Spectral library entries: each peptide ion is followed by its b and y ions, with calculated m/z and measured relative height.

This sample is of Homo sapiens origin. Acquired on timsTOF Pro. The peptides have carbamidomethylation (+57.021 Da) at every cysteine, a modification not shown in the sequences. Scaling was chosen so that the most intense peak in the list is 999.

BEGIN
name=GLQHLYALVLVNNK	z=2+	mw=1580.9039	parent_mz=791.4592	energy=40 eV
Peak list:
261.1557; 67 y2
299.1714; 681 b3
375.1987; 659 y3
436.2303; 999 b4
474.2671; 644 y4
549.3143; 792 b5
587.3511; 977 y5
686.4196; 784 y6
712.3777; 570 b6
783.4148; 215 b7
799.5036; 644 y7
870.5407; 259 y8
896.4988; 592 b8
995.5673; 784 b9
1033.6040; 784 y9
1108.6514; 488 b10
1146.6881; 333 y10
1207.7197; 637 b11
1283.7471; 474 y11
END

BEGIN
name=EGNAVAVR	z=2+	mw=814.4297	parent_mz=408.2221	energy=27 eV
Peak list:
274.1874; 427 y2
345.2245; 323 y3
444.2929; 377 y4
515.3300; 386 y5
629.3729; 410 y6
686.3944; 999 y7
END

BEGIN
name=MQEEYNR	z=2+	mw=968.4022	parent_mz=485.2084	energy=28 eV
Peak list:
260.1064; 720 b2
289.1619; 606 y2
452.2252; 901 y3
581.2678; 999 y4
710.3104; 893 y5
838.3690; 655 y6
END

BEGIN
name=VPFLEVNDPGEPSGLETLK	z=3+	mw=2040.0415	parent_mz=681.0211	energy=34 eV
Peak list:
422.7424; 999 y8++
564.3008; 471 y11++
586.3235; 439 b5
603.3712; 477 y5
660.3926; 401 y6
685.3920; 452 b6
747.4247; 636 y7
799.4349; 388 b7
844.4775; 929 y8
914.4618; 623 b8
973.5201; 547 y9
1011.5146; 668 b9
1030.5415; 280 y10
1068.5360; 185 b10
END

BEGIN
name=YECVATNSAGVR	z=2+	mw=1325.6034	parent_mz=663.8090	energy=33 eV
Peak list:
453.1439; 728 b3
489.2780; 601 y5
704.3686; 711 y7
775.4057; 237 y8
874.4741; 449 y9
1034.5048; 999 y10
END

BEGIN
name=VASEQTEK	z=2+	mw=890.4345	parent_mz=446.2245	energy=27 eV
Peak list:
258.1448; 733 b3
387.1874; 999 b4
515.2460; 809 b5
634.3043; 989 y5
721.3363; 723 y6
END

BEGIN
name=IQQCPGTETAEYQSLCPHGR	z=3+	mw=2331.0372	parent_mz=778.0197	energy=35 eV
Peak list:
369.1993; 278 y3
370.2085; 416 b3
413.7031; 655 y7++
466.2521; 621 y4
530.2391; 355 b4
626.2827; 710 y5
627.2919; 577 b5
739.3668; 300 y6
774.3490; 511 y13++
785.3610; 560 b7
824.8729; 605 y14++
826.3988; 166 y7
901.9100; 444 y16++
914.4036; 339 b8
954.4574; 361 y8
981.9253; 611 y17++
1045.9546; 999 y18++
1086.4884; 350 b10
1117.5208; 250 y9
1215.5310; 266 b11
1246.5634; 450 y10
1418.6481; 311 y12
1547.6907; 278 y13
END

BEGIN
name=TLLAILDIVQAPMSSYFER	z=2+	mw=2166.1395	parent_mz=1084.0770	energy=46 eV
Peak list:
512.3442; 752 b5
625.4283; 476 b6
740.4553; 999 b7
853.5393; 523 b8
1016.4506; 438 y8
1080.6664; 95 b10
1087.4877; 742 y9
END

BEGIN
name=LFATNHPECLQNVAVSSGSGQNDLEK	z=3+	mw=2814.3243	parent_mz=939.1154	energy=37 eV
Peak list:
332.1969; 395 b3
433.2445; 243 b4
535.7398; 491 b9++
610.7913; 439 y12++
618.3093; 999 y5
646.3099; 552 y13++
713.3326; 556 b12++
762.8668; 791 b13++
781.3992; 204 b7
798.3854; 339 b14++
803.3893; 287 y7
890.4214; 156 y8
891.4356; 213 b16++
910.4418; 239 b8
934.9516; 308 b17++
947.4429; 569 y9
953.4521; 291 y18++
1034.4749; 122 y10
1035.4891; 243 b20++
1070.4724; 348 b9
1099.5184; 278 b21++
1121.5070; 473 y11
1220.5753; 243 y12
1242.5746; 539 y23++
1291.6124; 400 y13
1311.6150; 248 b11
END

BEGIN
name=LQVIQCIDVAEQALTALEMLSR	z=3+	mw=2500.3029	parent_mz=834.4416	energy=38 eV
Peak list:
454.3024; 471 b4
506.2755; 905 y4
748.4022; 886 y6
819.4393; 575 y7
855.4757; 999 b7
920.4870; 839 y8
1033.5710; 556 y9
1269.6508; 462 b11
1432.7465; 462 y13
END

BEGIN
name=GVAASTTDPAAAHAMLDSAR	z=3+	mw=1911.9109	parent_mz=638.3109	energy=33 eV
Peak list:
333.1881; 999 y3
448.2150; 497 y4
605.8035; 639 y12++
611.2966; 619 b14++
663.3170; 338 y13++
692.3396; 402 y6
713.8408; 597 y14++
763.3767; 402 y7
764.3646; 386 y15++
807.8807; 375 y16++
843.3992; 639 y17++
878.9178; 423 y18++
900.4356; 682 y8
971.4727; 396 y9
1042.5099; 275 y10
1150.5487; 386 b13
1210.5997; 418 y12
END

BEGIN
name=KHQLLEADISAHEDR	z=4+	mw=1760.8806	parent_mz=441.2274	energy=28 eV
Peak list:
266.1612; 191 b2
278.6273; 161 y4++
290.1459; 189 y2
314.1459; 166 y5++
357.6619; 589 y6++
375.2189; 234 b6++
394.2197; 522 b3
414.2039; 357 y7++
419.1885; 432 y3
468.2509; 286 b8++
471.7174; 223 y8++
507.2360; 215 y9++
507.3038; 152 b4
556.2474; 606 y4
571.7573; 191 y10++
620.3879; 155 b5
627.2845; 282 y5
628.2993; 137 y11++
714.3165; 999 y6
749.4305; 101 b6
820.4676; 181 b7
827.4006; 172 y7
935.4945; 163 b8
942.4276; 146 y8
1013.4647; 180 y9
END

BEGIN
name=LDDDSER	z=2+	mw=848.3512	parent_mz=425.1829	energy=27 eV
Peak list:
391.1936; 568 y3
459.1722; 366 b4
506.2205; 653 y4
621.2474; 999 y5
675.2468; 202 b6
736.2744; 790 y6
END